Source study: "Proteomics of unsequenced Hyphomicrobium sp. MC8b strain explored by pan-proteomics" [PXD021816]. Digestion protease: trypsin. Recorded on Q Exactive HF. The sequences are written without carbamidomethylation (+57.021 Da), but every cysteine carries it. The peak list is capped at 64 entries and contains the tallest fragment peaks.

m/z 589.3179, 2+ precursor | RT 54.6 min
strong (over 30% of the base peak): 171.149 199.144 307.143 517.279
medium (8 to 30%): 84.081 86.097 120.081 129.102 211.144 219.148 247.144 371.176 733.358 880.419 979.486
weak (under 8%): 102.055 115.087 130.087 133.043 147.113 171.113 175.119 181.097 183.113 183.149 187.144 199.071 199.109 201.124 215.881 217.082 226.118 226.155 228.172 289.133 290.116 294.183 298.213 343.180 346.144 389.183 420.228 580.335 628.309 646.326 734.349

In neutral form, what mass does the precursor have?
1176.621 Da, calculated as (m/z − 1.00728) × 2.

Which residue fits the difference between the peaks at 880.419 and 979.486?
The gap is 99.067, which matches valine (V), residue mass 99.068.

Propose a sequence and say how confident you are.
VVVFSEPLCK
Posterior probability: 99%

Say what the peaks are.
Imm-K-NH3 84.08, Imm-L/I 86.10, Imm-E 102.06, Imm-F 120.08, y1-H2O+ 129.10, y1-NH3+ 130.09, Imm-C(cam) 133.04, y1+ 147.11, a2+ 171.15, internal PL-CO 183.15, internal SE-H2O 199.07, b2+ 199.14, internal PL 211.14, internal SE 217.08, internal VF-CO 219.15, internal VF 247.14, y2-H2O+ 289.13, y2-NH3+ 290.12, b3+ 298.21, y2+ 307.14, internal PLC 371.18, y3+ 420.23, y4+ 517.28, y5-H2O+ 628.31, y5+ 646.33, y6+ 733.36, y7+ 880.42, y8+ 979.49

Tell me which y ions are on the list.
y1, y2, y3, y4, y5, y6, y7 and y8.